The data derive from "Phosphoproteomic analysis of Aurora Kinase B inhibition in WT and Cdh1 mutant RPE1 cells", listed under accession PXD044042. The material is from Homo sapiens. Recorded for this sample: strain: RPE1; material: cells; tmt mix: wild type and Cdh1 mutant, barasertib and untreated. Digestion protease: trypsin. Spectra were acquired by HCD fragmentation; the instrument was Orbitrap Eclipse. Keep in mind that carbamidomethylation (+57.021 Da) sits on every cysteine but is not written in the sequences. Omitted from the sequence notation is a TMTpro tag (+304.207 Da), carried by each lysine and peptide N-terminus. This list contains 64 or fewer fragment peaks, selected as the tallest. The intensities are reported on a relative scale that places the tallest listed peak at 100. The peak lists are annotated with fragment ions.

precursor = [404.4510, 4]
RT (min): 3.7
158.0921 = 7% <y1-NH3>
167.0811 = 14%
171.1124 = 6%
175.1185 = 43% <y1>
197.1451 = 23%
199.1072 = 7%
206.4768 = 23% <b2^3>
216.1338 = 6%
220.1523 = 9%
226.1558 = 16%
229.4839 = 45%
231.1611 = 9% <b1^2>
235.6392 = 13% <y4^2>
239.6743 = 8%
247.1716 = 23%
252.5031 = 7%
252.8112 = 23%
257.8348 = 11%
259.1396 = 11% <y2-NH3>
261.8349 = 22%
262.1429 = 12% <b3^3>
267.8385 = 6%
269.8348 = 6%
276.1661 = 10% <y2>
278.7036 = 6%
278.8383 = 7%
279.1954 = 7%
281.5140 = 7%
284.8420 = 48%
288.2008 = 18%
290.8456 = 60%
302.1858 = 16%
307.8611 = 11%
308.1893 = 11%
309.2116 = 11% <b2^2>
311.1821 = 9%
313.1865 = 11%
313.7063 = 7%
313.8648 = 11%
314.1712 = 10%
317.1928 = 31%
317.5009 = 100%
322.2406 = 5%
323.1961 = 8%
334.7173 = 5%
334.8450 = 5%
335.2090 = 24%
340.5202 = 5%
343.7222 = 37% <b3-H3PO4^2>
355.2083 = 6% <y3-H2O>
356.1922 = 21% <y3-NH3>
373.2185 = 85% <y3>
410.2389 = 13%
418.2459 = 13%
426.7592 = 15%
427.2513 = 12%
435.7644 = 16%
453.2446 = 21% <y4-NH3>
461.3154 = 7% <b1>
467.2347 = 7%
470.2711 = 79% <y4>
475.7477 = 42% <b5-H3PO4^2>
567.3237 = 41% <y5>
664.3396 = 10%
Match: RRS[Phospho]PS[Phospho]PPPTR (confidence 99%)
Mods: phosphorylation on S3 and phosphorylation on S5
Theoretical neutral mass: 1613.7765 Da
Precursor error: -1.0 ppm
Share of listed intensity explained: 39%
Bonds covered: 8 of 9
Protein: Serine/arginine repetitive matrix protein 1 (SRRM1, Q8IYB3)
Protein positions: 547-556
Organism: Homo sapiens
Measured neutral mass: 1613.775 Da
Residues the ladder does not order: P4-S5